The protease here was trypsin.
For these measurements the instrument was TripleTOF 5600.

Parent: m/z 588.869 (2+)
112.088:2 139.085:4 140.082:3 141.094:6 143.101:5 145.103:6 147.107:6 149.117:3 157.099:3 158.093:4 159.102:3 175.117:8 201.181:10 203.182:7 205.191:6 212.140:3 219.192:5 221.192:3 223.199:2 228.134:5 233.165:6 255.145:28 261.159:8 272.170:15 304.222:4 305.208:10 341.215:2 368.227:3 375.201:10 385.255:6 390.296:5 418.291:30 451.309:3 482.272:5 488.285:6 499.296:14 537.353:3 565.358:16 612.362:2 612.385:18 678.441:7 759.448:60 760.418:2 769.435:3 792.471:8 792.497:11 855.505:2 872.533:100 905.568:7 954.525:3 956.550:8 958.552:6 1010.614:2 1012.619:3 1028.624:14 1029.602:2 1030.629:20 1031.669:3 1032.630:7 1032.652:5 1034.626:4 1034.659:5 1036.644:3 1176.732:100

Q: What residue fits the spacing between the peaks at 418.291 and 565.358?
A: With a residue mass of 147.068, phenylalanine (F) matches the gap of 147.067.

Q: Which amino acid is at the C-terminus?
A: Arginine, i.e. R.

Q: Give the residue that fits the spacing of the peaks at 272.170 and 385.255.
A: A residue mass of 113.084, that of leucine or isoleucine (L/I), matches the observed gap of 113.085.

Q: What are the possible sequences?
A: [+304.2054]-IFINLPR - almost certain, 99%

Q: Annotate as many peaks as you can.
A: 158.09: y1-NH3; 175.12: y1; 255.15: y2-NH3; 272.17: y2; 341.22: int INL; 368.23: y3-NH3; 375.20: int FIN; 385.26: y3; 390.30: a1; 418.29: b1; 482.27: y4-NH3; 488.29: int FINL; 499.30: y4; 565.36: b2; 612.39: y5; 678.44: b3; 759.45: y6; 792.50: b4; 905.57: b5; 1176.73: precursor

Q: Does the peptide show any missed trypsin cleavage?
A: No.

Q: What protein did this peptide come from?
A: Thioredoxin-like protein 1 (Txnl1, Q8CDN6), residues 196 to 202.

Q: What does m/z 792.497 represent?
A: The peak at m/z 792.497 is the ion b4, which here means the first 4 residues (IFIN), charge 1+.